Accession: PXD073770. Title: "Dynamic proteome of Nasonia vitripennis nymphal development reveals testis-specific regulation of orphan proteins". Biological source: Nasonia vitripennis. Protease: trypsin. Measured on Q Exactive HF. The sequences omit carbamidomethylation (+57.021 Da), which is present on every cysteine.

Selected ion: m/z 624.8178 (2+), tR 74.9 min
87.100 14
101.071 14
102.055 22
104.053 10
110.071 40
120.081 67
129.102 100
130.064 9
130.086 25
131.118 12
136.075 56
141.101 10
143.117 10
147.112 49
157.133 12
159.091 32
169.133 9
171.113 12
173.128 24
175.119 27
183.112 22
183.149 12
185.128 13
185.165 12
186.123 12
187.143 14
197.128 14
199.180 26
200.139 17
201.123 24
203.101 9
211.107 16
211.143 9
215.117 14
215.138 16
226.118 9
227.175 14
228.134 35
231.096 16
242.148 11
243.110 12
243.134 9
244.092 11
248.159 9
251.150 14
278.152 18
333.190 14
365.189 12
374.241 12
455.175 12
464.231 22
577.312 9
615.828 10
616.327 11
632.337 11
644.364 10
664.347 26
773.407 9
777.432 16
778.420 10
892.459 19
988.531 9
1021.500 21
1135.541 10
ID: LNEDISLWMK
Estimated confidence: 99%
Modified residues: none | Molecular formula: C56H89N13O17S | Error: -0.8 ppm | Cleavages seen: 9 of 9 | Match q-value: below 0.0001 | Measured neutral mass: 1247.621 Da | Residues whose order the peaks leave open: none
Peak assignments:
87.100 14 unknown
101.071 14 unknown
102.055 22 immonium E
104.053 10 immonium M
110.071 40 unknown
120.081 67 unknown
129.102 100 y1-H2O
130.064 9 unknown
130.086 25 y1-NH3
131.118 12 unknown
136.075 56 unknown
141.101 10 unknown
143.117 10 unknown
147.112 49 y1
157.133 12 unknown
159.091 32 immonium W
169.133 9 unknown
171.113 12 unknown
173.128 24 unknown
175.119 27 unknown
183.112 22 unknown
183.149 12 unknown
185.128 13 unknown
185.165 12 unknown
186.123 12 unknown
187.143 14 unknown
197.128 14 unknown
199.180 26 unknown
200.139 17 a2
201.123 24 unknown
203.101 9 unknown
211.107 16 b2-NH3
211.143 9 unknown
215.117 14 unknown
215.138 16 unknown
226.118 9 unknown
227.175 14 unknown
228.134 35 b2
231.096 16 unknown
242.148 11 unknown
243.110 12 unknown
243.134 9 unknown
244.092 11 unknown
248.159 9 unknown
251.150 14 unknown
278.152 18 y2
333.190 14 unknown
365.189 12 unknown
374.241 12 unknown
455.175 12 b4-NH3
464.231 22 y3
577.312 9 y4
615.828 10 unknown
616.327 11 unknown
632.337 11 unknown
644.364 10 unknown
664.347 26 y5
773.407 9 unknown
777.432 16 y6
778.420 10 unknown
892.459 19 y7
988.531 9 unknown
1021.500 21 y8
1135.541 10 y9